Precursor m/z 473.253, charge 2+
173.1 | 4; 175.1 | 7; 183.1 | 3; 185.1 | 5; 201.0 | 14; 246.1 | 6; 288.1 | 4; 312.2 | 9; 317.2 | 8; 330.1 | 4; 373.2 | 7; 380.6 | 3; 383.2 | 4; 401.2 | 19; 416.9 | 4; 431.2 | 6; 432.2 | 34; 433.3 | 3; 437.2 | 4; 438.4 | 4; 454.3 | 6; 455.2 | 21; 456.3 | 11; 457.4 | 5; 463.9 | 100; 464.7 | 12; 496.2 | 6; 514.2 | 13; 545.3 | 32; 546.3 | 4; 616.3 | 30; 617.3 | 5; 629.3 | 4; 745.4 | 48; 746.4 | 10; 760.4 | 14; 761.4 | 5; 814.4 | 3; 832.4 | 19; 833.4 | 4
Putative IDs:
* ISEALDAAR - 0.99
Monoisotopic mass: 944.4927 Da
Species: Mycobacterium tuberculosis
Observed mass: 944.491 Da
Stretches of unproven order: none
Annotated peaks: 173.1 is a2, 175.1 is y1, 183.1 is b2-H2O, 201.0 is b2, 246.1 is y2, 312.2 is b3-H2O, 317.2 is y3, 330.1 is b3, 383.2 is b4-H2O, 401.2 is b4, 432.2 is y4, 433.3 is y4+i, 463.9 is parent-H2O²⁺, 496.2 is b5-H2O, 514.2 is b5, 545.3 is y5, 546.3 is y5+i, 616.3 is y6, 617.3 is y6+i, 629.3 is b6, 745.4 is y7, 746.4 is y7+i, 814.4 is y8-H2O, 832.4 is y8, 833.4 is y8+i

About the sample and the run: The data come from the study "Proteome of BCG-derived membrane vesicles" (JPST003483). Species sampled: Mycobacterium tuberculosis variant bovis BCG. Sample details: strain: BCG; material: membrane vesicles; extract: SDS-PAGE in-gel tryptic digest. The protease here was trypsin. Instrument used: LTQ Orbitrap Velos Pro. Expect fragment mass errors of up to 0.5 m/z.